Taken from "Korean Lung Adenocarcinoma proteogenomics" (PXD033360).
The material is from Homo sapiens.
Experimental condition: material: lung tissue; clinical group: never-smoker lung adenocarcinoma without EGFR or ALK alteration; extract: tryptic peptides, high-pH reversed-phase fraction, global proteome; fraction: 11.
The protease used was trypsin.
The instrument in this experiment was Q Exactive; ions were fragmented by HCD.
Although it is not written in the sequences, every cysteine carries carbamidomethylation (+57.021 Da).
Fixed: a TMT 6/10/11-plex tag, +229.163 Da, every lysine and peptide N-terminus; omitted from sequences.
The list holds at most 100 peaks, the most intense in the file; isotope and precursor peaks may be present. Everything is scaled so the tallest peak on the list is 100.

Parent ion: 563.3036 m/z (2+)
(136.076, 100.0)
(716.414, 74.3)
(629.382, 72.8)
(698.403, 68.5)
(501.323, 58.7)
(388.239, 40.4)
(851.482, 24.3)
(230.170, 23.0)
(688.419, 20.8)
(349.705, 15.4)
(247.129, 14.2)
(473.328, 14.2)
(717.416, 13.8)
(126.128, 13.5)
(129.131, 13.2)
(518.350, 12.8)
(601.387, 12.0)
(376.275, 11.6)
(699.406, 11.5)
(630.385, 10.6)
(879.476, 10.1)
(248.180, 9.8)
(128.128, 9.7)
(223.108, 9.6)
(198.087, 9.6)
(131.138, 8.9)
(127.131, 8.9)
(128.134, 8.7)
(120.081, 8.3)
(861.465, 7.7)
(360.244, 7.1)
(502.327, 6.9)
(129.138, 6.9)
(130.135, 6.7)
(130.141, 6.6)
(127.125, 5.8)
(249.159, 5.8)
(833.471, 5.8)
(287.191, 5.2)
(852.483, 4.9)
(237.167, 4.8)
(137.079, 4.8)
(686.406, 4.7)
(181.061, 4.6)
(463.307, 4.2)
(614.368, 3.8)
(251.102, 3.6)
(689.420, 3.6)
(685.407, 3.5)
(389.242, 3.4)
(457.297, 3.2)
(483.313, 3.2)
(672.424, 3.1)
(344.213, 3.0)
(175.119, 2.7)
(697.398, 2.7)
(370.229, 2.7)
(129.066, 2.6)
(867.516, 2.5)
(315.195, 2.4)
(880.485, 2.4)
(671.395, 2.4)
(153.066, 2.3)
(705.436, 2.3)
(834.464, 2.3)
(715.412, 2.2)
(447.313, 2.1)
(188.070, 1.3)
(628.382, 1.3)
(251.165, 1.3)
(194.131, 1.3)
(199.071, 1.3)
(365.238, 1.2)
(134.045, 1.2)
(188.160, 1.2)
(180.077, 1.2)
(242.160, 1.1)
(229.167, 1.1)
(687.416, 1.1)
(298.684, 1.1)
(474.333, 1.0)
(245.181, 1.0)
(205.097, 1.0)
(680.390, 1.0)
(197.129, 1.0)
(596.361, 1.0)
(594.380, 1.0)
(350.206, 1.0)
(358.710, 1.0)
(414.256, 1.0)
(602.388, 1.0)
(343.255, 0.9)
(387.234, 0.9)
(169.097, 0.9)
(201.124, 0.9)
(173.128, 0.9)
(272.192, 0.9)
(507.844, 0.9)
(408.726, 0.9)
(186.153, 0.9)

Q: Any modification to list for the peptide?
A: Nope.

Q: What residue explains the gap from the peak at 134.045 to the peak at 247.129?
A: Here the gap is 113.084, a match for leucine or isoleucine (L/I) with its residue mass of 113.084.

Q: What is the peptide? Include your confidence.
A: GTLQSYLD - 99%

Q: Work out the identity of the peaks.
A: 126.128 reporter ion; 127.125 reporter ion; 127.131 reporter ion; 128.128 reporter ion; 128.134 reporter ion; 129.131 reporter ion; 129.138 reporter ion; 130.135 reporter ion; 130.141 reporter ion; 131.138 reporter ion; 134.045 y1; 136.076 imm(Y); 137.079 imm(Y) isotope; 223.108 SY-CO internal; 230.170 whole tag; 247.129 y2; 251.102 SY internal; 287.191 b1; 360.244 a2; 370.229 b2-H2O; 388.239 b2; 389.242 b2 isotope; 473.328 a3; 474.333 a3 isotope; 483.313 b3-H2O; 501.323 b3; 502.327 b3 isotope; 601.387 a4; 602.388 a4 isotope; 629.382 b4; 630.385 b4 isotope; 688.419 a5; 689.420 a5 isotope; 698.403 b5-H2O; 699.406 b5-H2O isotope; 716.414 b5; 717.416 b5 isotope; 851.482 a6; 852.483 a6 isotope; 861.465 b6-H2O; 879.476 b6; 880.485 b6 isotope

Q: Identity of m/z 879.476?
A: The peak at m/z 879.476 is b6: the first 6 residues (GTLQSY), charge 1+.

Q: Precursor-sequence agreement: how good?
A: Calc. m/z 563.3031, error +0.9 ppm.

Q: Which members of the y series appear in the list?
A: y1 and y2.